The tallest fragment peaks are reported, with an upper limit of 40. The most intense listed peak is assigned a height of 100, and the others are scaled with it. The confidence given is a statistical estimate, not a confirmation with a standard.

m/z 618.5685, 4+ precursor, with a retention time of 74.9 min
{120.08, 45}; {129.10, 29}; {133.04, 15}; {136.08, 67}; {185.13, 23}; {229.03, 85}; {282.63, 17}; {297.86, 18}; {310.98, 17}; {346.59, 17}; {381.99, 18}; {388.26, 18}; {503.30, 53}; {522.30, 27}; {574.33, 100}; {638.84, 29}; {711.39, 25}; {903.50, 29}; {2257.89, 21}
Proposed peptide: KHLQLEQGVENYEESIAQLSR, tentative, 60% or other, tentative, 40%
Fragment matches: 574.33 y5, 136.08 immonium Y, 503.30 y4, 903.50 y8, 638.84 b11(2+), 185.13 IA internal

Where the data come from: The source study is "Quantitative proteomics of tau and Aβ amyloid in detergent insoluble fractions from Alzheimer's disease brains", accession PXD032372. The sample is from Homo sapiens. Experimental condition: material: frontal cortex; clinical group: Alzheimer's disease. The protease here was trypsin. These are HCD spectra acquired on Orbitrap Eclipse.